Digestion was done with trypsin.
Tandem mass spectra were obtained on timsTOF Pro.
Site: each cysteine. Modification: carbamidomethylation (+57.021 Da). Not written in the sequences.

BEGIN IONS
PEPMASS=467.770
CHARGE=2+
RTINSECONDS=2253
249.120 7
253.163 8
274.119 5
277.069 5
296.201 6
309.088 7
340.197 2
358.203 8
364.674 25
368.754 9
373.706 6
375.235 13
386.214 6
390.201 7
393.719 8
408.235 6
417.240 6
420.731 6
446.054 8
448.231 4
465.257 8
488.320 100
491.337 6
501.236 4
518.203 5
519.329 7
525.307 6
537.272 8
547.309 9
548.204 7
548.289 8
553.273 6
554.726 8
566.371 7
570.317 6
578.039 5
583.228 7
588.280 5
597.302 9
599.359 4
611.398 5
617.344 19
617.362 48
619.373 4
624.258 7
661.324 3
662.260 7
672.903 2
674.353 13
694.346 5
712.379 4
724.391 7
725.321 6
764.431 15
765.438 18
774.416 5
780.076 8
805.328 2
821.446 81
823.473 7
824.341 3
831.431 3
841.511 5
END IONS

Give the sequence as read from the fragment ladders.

Taking the precursor at m/z 467.770 with its charge of 2+, we get a neutral mass of 933.525 Da.

y ladder, starting at 19.018 for water plus a proton, read from the C-terminus:
y ion 375.235: +356.217 = a gap (residues unknown)
y ion 488.320: +113.085 = L/I
y ion 617.362: +129.042 = E
y ion 764.431: +147.069 = F
y ion 821.446: +57.015 = G
End of the y ladder to MH+: 113.09 = L/I

That gives LGFEL[356.217]; these steps do not settle the rest. Mass does not tell L from I, so L stands for either.

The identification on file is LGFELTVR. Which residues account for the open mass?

The gap of 356.217 is TVR, calculated 356.217.
Calculated mass 933.528 Da; observed 933.525 Da.

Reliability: almost certain, 99%
Interpreted peaks: 375.235 y3, 390.201 internal FEL, 488.320 y4, 617.362 y5, 764.431 y6, 821.446 y7